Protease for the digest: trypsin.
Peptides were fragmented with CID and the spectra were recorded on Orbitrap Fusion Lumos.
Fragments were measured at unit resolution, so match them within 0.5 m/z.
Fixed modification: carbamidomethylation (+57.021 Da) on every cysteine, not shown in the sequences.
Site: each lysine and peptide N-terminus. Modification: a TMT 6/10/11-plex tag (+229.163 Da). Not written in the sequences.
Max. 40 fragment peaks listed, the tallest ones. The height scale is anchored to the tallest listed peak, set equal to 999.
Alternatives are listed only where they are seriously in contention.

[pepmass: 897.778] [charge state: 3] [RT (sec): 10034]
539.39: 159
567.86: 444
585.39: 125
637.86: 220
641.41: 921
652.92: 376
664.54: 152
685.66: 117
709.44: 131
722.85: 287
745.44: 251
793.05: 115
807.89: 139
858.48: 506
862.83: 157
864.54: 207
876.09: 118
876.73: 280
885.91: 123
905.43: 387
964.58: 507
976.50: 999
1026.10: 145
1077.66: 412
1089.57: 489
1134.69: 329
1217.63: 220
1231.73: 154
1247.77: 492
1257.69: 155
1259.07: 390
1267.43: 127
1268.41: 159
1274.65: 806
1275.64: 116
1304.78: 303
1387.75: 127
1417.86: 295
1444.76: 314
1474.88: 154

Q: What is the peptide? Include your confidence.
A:
* PGPCPPELGLGLGQLACCCLHR, very high, 99%

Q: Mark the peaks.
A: {"b8^2+ or y14^3+": 539.39, "b9^2+": 567.86, "y4": 585.39, "y10^2+": 637.86, "b4": 641.41, "b11^2+": 652.92, "b12^2+": 709.44, "y12^2+": 722.85, "y5": 745.44, "b14-18^2+": 793.05, "y14^2+": 807.89, "b15^2+": 858.48, "y15^2+": 864.54, "y6": 905.43, "b7": 964.58, "y7": 976.50, "y18^2+": 1026.10, "b8": 1077.66, "y8": 1089.57, "b9": 1134.69, "y9": 1217.63, "b10": 1247.77, "y10-17": 1257.69, "b21^2+": 1259.07, "y10": 1274.65, "y10 isotope": 1275.64, "b11": 1304.78, "y11": 1387.75, "b12": 1417.86, "y12": 1444.76, "b13": 1474.88}

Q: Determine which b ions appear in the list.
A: b4, b7, b8, b9, b10, b11, b12, b13, b15 and b21.